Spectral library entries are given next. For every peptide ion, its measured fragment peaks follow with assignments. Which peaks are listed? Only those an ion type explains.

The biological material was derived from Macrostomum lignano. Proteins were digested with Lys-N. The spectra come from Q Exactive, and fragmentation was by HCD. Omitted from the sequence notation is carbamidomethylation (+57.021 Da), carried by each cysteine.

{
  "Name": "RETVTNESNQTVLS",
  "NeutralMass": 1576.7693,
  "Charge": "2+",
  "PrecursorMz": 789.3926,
  "mass": [101.072, 102.056, 185.165, 201.124, 202.083, 212.104, 213.160, 216.098, 219.134, 230.114, 243.109, 244.093, 286.152, 387.198, 415.704, 458.273, 486.268, 507.238, 516.242, 571.266, 571.760, 580.272, 587.316, 621.790, 630.795, 701.359, 802.407, 830.402, 899.424, 917.434, 1031.477, 1131.541, 1159.537, 1232.591, 1242.573, 1260.585, 1331.657, 1359.652],
  "i": [14.8, 12.3, 16.7, 29.5, 6.9, 35.2, 18.0, 8.1, 43.7, 9.1, 11.6, 9.1, 8.2, 9.6, 10.0, 8.2, 47.6, 8.3, 7.1, 7.8, 11.4, 33.0, 28.0, 100.0, 40.9, 29.5, 7.5, 51.8, 9.1, 35.6, 41.8, 9.6, 16.4, 9.1, 35.8, 19.6, 21.8, 21.4],
  "assignment": ["imm. Q", "imm. E", "VL-28 internal", "y2-18", "SN internal", "QT-18 internal", "VL internal", "TN internal", "y2", "QT internal", "NQ internal", "NE internal", "b2", "b3", "b7^2+", "a4", "b4", "b9-18^2+", "b9^2+", "b10-18^2+", "b10-17^2+", "b10^2+", "b5", "b11-18^2+", "b11^2+", "b6", "a7", "b7", "b8-18", "b8", "b9", "a10", "b10", "a11", "b11-18", "b11", "a12", "b12"]
}
Estimated confidence: 99%

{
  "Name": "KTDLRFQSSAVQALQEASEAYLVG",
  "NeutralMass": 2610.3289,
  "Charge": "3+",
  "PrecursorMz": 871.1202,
  "mass": [101.072, 102.056, 120.081, 136.076, 175.108, 185.165, 199.072, 201.087, 213.160, 217.082, 235.108, 242.150, 249.160, 258.109, 270.109, 277.155, 288.119, 288.191, 299.172, 313.187, 329.146, 345.178, 371.193, 567.799, 617.335, 681.363, 708.372, 716.882, 773.424, 837.454, 889.494, 901.975, 928.985, 937.494, 972.004, 981.009, 1036.526, 1037.027, 1045.531, 1072.042, 1072.543, 1081.049, 1134.593, 1154.073, 1162.581, 1219.124, 1233.659, 1361.715, 1545.837],
  "i": [9.0, 13.4, 11.5, 100.0, 34.9, 14.7, 9.7, 5.1, 11.1, 9.2, 4.9, 6.5, 5.8, 13.5, 6.5, 5.6, 11.6, 3.8, 3.5, 5.7, 7.5, 7.0, 4.5, 3.9, 7.7, 13.8, 3.9, 28.8, 31.9, 22.9, 3.8, 17.2, 3.5, 21.3, 8.1, 8.9, 5.9, 8.7, 15.6, 6.6, 9.8, 31.6, 4.1, 6.7, 19.8, 6.8, 7.7, 4.1, 4.1],
  "assignment": ["imm. Q", "imm. E", "imm. F", "imm. Y", "y2", "LV-28 internal", "TD-18 internal", "EA internal", "LV internal", "TD internal", "AY internal", "LQ internal", "YL-28 internal", "QE internal", "EAS-18 internal", "YL internal", "EAS internal", "y3", "b5-17^2+", "QAL internal", "QEA internal", "b3", "LQE internal", "b10^2+", "b11^2+", "b12^2+", "b13-17^2+", "b13^2+", "b14^2+", "b15^2+", "b7", "b16^2+", "b17-17^2+", "b17^2+", "b18-18^2+", "b18^2+", "b19-18^2+", "b19-17^2+", "b19^2+", "b20-18^2+", "b20-17^2+", "b20^2+", "b10", "b21-17^2+", "b21^2+", "b22^2+", "b11", "b12", "b14"]
}
Estimated confidence: 99%

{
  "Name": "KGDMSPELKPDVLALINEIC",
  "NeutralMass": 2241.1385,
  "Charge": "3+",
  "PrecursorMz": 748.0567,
  "mass": [102.056, 133.043, 179.049, 292.133, 301.151, 312.156, 339.239, 357.177, 425.241, 496.277, 519.224, 609.362, 741.389, 745.320, 797.931, 854.479, 858.403, 911.492, 928.475, 976.016, 986.500],
  "i": [14.7, 20.5, 100.0, 23.2, 4.2, 13.6, 4.3, 11.4, 5.3, 7.0, 11.1, 5.5, 17.5, 4.9, 19.8, 4.7, 12.8, 4.0, 5.8, 5.2, 8.6],
  "assignment": ["imm. E", "imm. C(cam)", "y1", "y2", "b3", "PDV internal", "LKP internal", "INE internal", "PDVL internal", "PDVLA internal", "b5", "PDVLAL internal", "b14^2+", "b7", "b15^2+", "b16^2+", "b8", "b17^2+", "y8-17", "b18^2+", "b9"]
}
Estimated confidence: 99%